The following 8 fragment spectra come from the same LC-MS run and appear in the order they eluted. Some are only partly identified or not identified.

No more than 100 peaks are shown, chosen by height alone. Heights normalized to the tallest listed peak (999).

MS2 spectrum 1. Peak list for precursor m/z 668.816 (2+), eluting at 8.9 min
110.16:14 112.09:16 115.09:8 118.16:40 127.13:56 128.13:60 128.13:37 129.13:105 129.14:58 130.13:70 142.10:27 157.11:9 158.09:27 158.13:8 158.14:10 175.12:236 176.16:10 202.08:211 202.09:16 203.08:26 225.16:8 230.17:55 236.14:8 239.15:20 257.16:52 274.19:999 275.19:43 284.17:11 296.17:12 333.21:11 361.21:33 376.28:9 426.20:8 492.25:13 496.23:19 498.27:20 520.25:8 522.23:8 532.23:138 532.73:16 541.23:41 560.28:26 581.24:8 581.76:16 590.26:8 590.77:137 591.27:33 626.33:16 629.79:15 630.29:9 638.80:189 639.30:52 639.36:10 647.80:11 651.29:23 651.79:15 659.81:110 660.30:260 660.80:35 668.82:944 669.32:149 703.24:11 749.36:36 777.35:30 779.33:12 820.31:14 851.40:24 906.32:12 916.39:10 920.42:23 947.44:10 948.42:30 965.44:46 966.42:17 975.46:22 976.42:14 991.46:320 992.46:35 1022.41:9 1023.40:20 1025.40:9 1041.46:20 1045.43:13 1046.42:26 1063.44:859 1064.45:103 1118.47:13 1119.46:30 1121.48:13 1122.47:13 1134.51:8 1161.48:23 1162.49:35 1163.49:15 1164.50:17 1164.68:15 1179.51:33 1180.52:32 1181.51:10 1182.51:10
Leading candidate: [+229.1629]-MHQEGNDVR with a sodium ion in place of a proton (+21.982 Da); the site is not settled, probable, 90%
Precursor neutral mass: 1335.617 Da
Fragment ions:
112.09	immonium R-NH3
127.13	reporter ion
128.13	reporter ion
128.13	reporter ion
129.13	reporter ion
129.14	reporter ion
130.13	reporter ion
157.11	y1-H2O
158.09	y1-NH3
175.12	y1
230.17	whole tag
257.16	y2-NH3
274.19	y2
275.19	y2 iso1
333.21	a1
361.21	b1
498.27	b2
532.23	b7++
532.73	b7++ iso1
560.28	y5
581.76	b8++
626.33	b3
659.81	prec-H2O++
660.30	prec-NH3++
660.80	prec-NH3++ iso1
668.82	prec++
669.32	prec++ iso1
749.36	a4
777.35	b4
920.42	a6
948.42	b6
976.42	y8
1045.43	b7-H2O
1046.42	b7-NH3
1063.44	b7
1064.45	b7 iso1

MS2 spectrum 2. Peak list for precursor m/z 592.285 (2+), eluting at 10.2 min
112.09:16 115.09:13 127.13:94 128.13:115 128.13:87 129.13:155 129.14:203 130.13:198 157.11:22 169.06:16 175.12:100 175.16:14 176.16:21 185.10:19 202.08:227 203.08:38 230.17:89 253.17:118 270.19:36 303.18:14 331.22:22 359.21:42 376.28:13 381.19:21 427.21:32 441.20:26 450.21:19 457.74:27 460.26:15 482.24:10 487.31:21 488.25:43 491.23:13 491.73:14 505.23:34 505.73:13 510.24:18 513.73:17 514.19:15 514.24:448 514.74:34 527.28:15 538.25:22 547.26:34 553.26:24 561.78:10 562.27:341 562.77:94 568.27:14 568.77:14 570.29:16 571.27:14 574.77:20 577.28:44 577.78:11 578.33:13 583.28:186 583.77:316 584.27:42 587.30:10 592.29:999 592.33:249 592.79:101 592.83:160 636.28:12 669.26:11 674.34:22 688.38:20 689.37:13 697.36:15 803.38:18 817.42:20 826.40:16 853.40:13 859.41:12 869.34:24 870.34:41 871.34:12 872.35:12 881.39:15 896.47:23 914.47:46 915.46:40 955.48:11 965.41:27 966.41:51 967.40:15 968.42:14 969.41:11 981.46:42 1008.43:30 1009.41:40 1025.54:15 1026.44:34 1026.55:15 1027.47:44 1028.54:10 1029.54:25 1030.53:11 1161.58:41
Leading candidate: [+229.1629]-EESFHQR with a sodium ion in place of a proton (+21.982 Da) (unlocalised), outside chance, 30%
Precursor neutral mass: 1182.555 Da
Fragment ions:
112.09	immonium R-NH3
127.13	reporter ion
128.13	reporter ion
128.13	reporter ion
129.13	reporter ion
129.14	reporter ion
130.13	reporter ion
157.11	y1-H2O
175.12	y1
230.17	whole tag
303.18	y2
381.19	b1
441.20	b5++
482.24	a2
505.23	b6++
505.73	b6++ iso1
510.24	b2
583.28	prec-H2O++
583.77	prec-NH3++
584.27	prec-NH3++ iso1
587.30	y4
592.29	prec++
592.79	prec++ iso1
674.34	y5
803.38	y6
853.40	a5
881.39	b5

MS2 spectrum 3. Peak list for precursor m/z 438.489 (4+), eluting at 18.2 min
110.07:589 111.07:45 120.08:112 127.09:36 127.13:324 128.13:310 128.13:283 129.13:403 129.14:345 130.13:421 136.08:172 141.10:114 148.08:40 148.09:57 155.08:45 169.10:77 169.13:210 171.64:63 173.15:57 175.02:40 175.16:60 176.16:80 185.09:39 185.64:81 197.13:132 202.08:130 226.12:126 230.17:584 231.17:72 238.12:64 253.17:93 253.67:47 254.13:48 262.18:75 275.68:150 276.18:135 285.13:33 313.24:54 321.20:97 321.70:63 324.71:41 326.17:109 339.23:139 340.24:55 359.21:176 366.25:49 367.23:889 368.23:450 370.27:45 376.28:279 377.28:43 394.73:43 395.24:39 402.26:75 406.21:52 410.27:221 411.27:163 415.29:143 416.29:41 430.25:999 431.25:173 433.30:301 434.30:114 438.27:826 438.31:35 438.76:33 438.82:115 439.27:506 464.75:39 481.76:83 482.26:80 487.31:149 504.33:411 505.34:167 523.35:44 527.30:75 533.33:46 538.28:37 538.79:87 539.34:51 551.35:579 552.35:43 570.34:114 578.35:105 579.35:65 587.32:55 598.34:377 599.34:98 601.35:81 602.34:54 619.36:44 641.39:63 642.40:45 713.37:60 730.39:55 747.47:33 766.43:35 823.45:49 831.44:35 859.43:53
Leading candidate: [+229.1629]-EAPAPAGPT[-18.0106]EDQK[+229.1629], uncertain, 50%; or [+229.1629]-EAPAPAGPTE[-18.0106]DQK[+229.1629], outside chance, 35%
Localization is not certain.
Protein: Large-conductance mechanosensitive channel (mscL, A0A411DLW3)
Precursor neutral mass: 1749.927 Da
Fragment ions (top candidate):
127.13	reporter ion
128.13	reporter ion
128.13	reporter ion
129.13	reporter ion
129.14	reporter ion
130.13	reporter ion
226.12	internal PAG
230.17	whole tag
231.17	whole tag iso1
238.12	internal GPT[-18.0106]
359.21	b1
376.28	y1
377.28	y1 iso1
402.26	a2
406.21	internal PAGPT[-18.0106]
430.25	b2
431.25	b2 iso1
464.75	y6++
487.31	y2-NH3
504.33	y2
505.34	y2 iso1
527.30	b3
570.34	a4
598.34	b4
599.34	b4 iso1
601.35	y3-H2O
602.34	y3-NH3
619.36	y3
730.39	y4-H2O
766.43	b6
823.45	b7
831.44	y5

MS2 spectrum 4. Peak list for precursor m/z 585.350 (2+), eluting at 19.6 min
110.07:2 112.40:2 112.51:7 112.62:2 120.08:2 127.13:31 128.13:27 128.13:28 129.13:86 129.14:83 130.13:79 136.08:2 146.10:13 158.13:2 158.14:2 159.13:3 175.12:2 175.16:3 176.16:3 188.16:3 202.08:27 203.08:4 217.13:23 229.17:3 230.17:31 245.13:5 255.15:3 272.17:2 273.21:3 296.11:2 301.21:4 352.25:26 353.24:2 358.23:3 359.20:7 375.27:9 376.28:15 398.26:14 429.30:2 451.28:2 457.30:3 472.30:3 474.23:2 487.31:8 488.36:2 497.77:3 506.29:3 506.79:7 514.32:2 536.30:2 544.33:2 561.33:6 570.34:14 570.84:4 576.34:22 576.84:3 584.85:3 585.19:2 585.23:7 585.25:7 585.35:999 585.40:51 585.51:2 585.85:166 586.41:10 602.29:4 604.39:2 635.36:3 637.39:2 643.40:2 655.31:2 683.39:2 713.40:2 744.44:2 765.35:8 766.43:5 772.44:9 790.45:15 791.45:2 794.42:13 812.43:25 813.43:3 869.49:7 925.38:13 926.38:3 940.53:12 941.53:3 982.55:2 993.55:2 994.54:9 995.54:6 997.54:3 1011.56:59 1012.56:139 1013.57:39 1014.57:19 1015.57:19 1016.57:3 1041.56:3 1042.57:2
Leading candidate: [+229.1629]-AGVSVEK[+229.1629] plus a sodium ion in place of a proton (+21.982 Da), site not determined, uncertain, 40%
Precursor neutral mass: 1168.685 Da
Fragment ions:
127.13	reporter ion
128.13	reporter ion
128.13	reporter ion
129.13	reporter ion
129.14	reporter ion
130.13	reporter ion
230.17	whole tag
273.21	a1
301.21	b1
358.23	b2
376.28	y1
429.30	a3
457.30	b3
544.33	b4
576.34	prec-H2O++
576.84	prec-H2O++ iso1
585.35	prec++
585.85	prec++ iso1
643.40	b5
713.40	y4
766.43	a6
794.42	b6
869.49	y6

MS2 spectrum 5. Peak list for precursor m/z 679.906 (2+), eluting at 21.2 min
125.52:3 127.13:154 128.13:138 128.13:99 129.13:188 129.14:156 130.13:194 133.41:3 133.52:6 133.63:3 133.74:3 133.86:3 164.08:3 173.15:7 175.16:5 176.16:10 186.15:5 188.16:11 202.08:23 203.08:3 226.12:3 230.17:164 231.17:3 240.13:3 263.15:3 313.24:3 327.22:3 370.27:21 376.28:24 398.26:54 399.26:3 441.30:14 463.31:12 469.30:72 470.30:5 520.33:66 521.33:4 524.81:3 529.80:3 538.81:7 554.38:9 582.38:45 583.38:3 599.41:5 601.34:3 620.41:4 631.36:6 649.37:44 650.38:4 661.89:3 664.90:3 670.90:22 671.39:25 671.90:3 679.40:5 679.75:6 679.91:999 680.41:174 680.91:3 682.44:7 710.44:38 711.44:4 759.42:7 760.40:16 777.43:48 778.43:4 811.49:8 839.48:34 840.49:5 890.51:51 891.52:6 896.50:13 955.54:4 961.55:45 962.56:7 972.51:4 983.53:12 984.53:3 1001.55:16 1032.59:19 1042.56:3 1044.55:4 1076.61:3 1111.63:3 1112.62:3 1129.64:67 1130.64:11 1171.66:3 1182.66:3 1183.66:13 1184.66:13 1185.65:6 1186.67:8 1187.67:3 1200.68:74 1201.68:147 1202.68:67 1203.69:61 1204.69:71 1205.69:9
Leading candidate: [+229.1629]-PAALQEGSK[+229.1629], secure, 99%
Mods: a TMT 6/10/11-plex tag on the N-terminus and a TMT 6/10/11-plex tag on K9
Bonds covered: 8 of 8
Precursor neutral mass: 1357.797 Da
Fragment ions:
127.13	reporter ion
128.13	reporter ion
128.13	reporter ion
129.13	reporter ion
129.14	reporter ion
130.13	reporter ion
230.17	whole tag
231.17	whole tag iso1
327.22	b1
370.27	a2
376.28	y1
398.26	b2
399.26	b2 iso1
441.30	a3
463.31	y2
469.30	b3
470.30	b3 iso1
520.33	y3
521.33	y3 iso1
554.38	a4
582.38	b4
583.38	b4 iso1
631.36	y4-H2O
649.37	y4
650.38	y4 iso1
670.90	prec-H2O++
671.39	prec-NH3++
671.90	prec-NH3++ iso1
679.91	prec++
680.41	prec++ iso1
680.91	prec++ iso2
682.44	a5
710.44	b5
711.44	b5 iso1
759.42	y5-H2O
760.40	y5-NH3
777.43	y5
778.43	y5 iso1
811.49	a6
839.48	b6
840.49	b6 iso1
890.51	y6
891.52	y6 iso1
896.50	b7
955.54	a8
961.55	y7
962.56	y7 iso1
983.53	b8
1032.59	y8

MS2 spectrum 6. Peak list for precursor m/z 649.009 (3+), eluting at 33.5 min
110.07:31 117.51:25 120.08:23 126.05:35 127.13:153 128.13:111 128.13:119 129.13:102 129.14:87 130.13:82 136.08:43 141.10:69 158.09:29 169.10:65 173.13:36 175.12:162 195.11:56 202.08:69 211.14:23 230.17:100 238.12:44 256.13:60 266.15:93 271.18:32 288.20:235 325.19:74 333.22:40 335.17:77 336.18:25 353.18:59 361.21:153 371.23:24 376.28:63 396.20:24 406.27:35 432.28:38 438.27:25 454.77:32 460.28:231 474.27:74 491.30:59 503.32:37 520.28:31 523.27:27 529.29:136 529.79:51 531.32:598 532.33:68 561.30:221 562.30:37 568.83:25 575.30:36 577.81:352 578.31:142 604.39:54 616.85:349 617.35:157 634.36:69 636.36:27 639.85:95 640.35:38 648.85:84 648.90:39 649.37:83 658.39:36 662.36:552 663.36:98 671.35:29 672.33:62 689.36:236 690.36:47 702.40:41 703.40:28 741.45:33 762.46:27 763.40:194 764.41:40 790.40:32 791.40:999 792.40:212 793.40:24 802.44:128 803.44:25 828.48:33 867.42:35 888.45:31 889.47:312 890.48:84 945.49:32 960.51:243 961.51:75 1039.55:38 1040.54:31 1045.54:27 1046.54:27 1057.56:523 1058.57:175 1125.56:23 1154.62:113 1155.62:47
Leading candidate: [+229.1629]-MVAMEPPASLQSGEIR, secure, 99%
Mods: a TMT 6/10/11-plex tag on the N-terminus
Bonds covered: 14 of 15
Protein: Glucose-6-phosphate 1-dehydrogenase (zwf, A0A411DHJ7)
Precursor neutral mass: 1944.005 Da
Fragment ions:
127.13	reporter ion
128.13	reporter ion
128.13	reporter ion
129.13	reporter ion
129.14	reporter ion
130.13	reporter ion
141.10	internal PA-CO
158.09	y1-NH3
169.10	internal PA
175.12	y1
195.11	internal PP
230.17	whole tag
238.12	internal PAS-H2O
256.13	internal PAS
266.15	internal PPA
271.18	y2-NH3
288.20	y2
333.22	a1
353.18	internal PPAS
361.21	b1
432.28	a2
460.28	b2
474.27	y4
503.32	a3
520.28	y10-H2O++
529.29	y10++
529.79	y10++ iso1
531.32	b3
561.30	y5
562.30	y5 iso1
577.81	y11++
578.31	y11++ iso1
634.36	a4
662.36	b4
663.36	b4 iso1
671.35	y6-H2O
672.33	y6-NH3
689.36	y6
690.36	y6 iso1
763.40	a5
764.41	a5 iso1
791.40	b5
792.40	b5 iso1
793.40	b5 iso2
802.44	y7
803.44	y7 iso1
888.45	b6
889.47	y8
890.48	y8 iso1
960.51	y9
961.51	y9 iso1
1039.55	y10-H2O
1040.54	y10-H2O iso1
1057.56	y10
1058.57	y10 iso1
1125.56	b9-H2O
1154.62	y11
1155.62	y11 iso1

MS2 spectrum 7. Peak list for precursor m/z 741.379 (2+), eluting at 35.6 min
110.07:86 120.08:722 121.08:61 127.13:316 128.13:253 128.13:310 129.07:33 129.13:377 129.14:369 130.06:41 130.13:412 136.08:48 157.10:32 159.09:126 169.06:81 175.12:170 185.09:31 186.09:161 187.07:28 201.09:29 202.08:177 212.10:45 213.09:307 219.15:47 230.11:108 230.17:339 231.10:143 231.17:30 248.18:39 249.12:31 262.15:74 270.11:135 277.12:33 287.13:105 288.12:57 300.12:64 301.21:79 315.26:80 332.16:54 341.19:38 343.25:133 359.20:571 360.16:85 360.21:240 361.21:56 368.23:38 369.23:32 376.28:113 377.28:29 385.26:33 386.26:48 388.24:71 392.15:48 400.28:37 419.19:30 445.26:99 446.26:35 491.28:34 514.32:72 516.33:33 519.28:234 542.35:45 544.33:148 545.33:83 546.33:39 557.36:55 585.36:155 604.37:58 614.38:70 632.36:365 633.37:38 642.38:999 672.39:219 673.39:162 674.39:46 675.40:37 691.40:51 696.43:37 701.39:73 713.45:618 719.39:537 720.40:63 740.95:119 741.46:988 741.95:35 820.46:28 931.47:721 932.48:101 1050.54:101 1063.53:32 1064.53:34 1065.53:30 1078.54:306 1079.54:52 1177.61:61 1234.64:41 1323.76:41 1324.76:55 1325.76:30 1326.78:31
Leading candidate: [+229.1629]-ASMISPDFVGQT, secure, 99%
Mods: a TMT 6/10/11-plex tag on the N-terminus
Bonds covered: 9 of 11
Protein: Small ribosomal subunit protein uS19 (rpsS, A0A0N0IVC5)
Precursor neutral mass: 1480.743 Da
Fragment ions:
120.08	immonium F
121.08	immonium F iso1
127.13	reporter ion
128.13	reporter ion
128.13	reporter ion
129.13	reporter ion
129.14	reporter ion
130.13	reporter ion
230.11	y2-H2O
230.17	whole tag
231.10	y2-NH3
231.17	whole tag iso1
287.13	y3-H2O
288.12	y3-NH3
300.12	internal SPD
301.21	b1
360.16	internal PDF
388.24	b2
419.19	internal SMIS
491.28	a3
519.28	b3
604.37	a4
632.36	b4
633.37	b4 iso1
691.40	a5
701.39	b5-H2O
719.39	b5
720.40	b5 iso1
931.47	b7
932.48	b7 iso1
1050.54	a8
1078.54	b8
1079.54	b8 iso1
1177.61	b9
1234.64	b10

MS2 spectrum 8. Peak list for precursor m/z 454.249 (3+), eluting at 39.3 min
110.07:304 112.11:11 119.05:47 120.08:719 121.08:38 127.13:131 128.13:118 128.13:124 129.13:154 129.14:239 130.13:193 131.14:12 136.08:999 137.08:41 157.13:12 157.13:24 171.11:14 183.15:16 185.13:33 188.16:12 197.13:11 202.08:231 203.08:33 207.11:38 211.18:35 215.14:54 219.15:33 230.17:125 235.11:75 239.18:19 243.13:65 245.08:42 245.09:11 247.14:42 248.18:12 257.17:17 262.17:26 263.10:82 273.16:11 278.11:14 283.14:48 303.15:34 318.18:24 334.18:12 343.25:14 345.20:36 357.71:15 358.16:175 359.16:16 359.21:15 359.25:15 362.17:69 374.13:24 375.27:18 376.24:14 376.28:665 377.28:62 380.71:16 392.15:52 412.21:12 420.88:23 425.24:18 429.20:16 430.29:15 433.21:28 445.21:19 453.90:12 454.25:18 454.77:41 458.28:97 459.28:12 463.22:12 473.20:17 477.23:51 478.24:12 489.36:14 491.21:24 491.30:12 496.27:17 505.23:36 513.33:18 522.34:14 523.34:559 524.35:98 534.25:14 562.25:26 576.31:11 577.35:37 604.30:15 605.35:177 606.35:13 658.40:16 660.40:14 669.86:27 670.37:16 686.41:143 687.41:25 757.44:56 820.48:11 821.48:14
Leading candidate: LEDFVAYFK[+229.1629], favoured, 80%; or IEDFVAYFK[+229.1629], outside chance, 20%
These differ only by I and L, which have the same mass.
Precursor neutral mass: 1359.725 Da
Fragment ions (top candidate):
120.08	immonium F
121.08	immonium F iso1
127.13	reporter ion
128.13	reporter ion
128.13	reporter ion
129.13	reporter ion
129.14	reporter ion
130.13	reporter ion
131.14	reporter ion
136.08	immonium Y
137.08	immonium Y iso1
171.11	internal VA
207.11	internal AY-CO
215.14	a2
219.15	internal FV-CO
230.17	whole tag
235.11	internal AY
243.13	b2
245.08	internal ED
247.14	internal FV
262.17	y2++
263.10	internal DF
318.18	internal FVA
334.18	internal VAY
358.16	b3
359.16	b3 iso1
359.25	y1-NH3
362.17	internal DFV
374.13	internal EDF-H2O
376.28	y1
377.28	y1 iso1
392.15	internal EDF
433.21	internal DFVA
454.25	prec+++
477.23	a4
478.24	a4 iso1
491.21	internal EDFV
505.23	b4
523.34	y2
524.35	y2 iso1
604.30	b5
686.41	y3
687.41	y3 iso1
757.44	y4

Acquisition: Biological source: Chryseobacterium sp. P567. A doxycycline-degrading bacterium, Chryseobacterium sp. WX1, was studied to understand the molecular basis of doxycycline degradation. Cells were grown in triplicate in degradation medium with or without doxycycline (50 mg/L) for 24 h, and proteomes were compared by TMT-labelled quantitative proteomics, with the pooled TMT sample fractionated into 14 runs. Recorded for this sample: strain: WX1; material: cells; time: 24 h; medium: doxycycline degradation medium. Proteins were subjected to digestion with trypsin. Instrument and fragmentation method: Orbitrap Exploris 480, HCD.